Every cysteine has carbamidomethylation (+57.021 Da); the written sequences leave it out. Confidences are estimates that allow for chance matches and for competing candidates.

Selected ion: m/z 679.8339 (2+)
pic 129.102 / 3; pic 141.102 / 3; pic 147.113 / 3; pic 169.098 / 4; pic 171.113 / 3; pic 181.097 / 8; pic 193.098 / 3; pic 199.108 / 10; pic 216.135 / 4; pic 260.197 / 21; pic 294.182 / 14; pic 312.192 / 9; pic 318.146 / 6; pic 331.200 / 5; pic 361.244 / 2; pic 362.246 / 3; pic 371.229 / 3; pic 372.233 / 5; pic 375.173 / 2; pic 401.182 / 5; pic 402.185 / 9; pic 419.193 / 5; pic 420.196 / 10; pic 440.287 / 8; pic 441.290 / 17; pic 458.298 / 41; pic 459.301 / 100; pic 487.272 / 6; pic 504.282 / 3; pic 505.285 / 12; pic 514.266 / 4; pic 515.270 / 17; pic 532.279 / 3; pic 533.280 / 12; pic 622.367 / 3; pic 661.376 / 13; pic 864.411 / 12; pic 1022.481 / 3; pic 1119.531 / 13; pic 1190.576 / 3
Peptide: APAPSAPGYTDPSK
Assignment confidence: fairly confident
Monoisotopic mass: 1357.6514 Da
Mass error: +1.4 ppm
Share of listed intensity explained: 13%
Backbone bonds with an ion: 6 of 13
Source protein: Tropomyosin-2 isoform X1 (LOC113503341, A0A7E5WJY8)
Position in protein: 30-43
Taxon: Trichoplusia ni
Peak assignments: y1 at 147.113, y3 at 331.200, y8 at 864.411, y10 at 1022.481, y11 at 1119.531, y12 at 1190.576, b2 at 169.098, y1-H2O at 129.102, y2-H2O at 216.135, a2 at 141.102

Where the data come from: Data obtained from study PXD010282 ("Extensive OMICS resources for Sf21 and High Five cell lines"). Species in the dataset: Spodoptera frugiperda and Trichoplusia ni. The sample: strain: High Five; material: cells; extract: tryptic peptides, high pH reversed-phase prefractionated; method: MaxQuant Andromeda peak list, HCD FTMS. The digestion used trypsin. Processing: isotope clusters collapsed and converted to charge 1; other peaks left as measured.